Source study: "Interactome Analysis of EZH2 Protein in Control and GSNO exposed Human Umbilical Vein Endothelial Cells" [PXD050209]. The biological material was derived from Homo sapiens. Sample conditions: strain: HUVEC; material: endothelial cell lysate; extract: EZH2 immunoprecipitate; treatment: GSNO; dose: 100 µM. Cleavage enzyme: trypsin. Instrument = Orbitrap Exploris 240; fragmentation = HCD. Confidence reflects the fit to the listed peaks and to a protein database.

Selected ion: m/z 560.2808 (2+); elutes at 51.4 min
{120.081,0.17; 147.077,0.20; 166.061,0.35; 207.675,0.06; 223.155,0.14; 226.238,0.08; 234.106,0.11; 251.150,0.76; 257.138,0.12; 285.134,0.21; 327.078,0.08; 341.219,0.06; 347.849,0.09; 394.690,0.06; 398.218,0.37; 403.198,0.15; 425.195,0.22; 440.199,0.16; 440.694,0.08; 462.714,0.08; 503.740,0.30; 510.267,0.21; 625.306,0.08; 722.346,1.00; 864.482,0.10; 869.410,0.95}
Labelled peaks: 120.08 immonium F; 223.16 a2; 251.15 b2; 257.14 internal HF-CO; 285.13 internal HF; 398.22 b3; 503.74 y8²⁺; 510.27 y4; 722.35 y6; 869.41 y7
Candidate: IHFPDFSTR
Match probability: 0.99
Monoisotopic mass: 1118.5509 Da; Error: -3.4 ppm; Share of listed intensity explained: 68%; Backbone bonds with an ion: 4 of 8; Order not shown by the fragments: P4-D5, F6-R9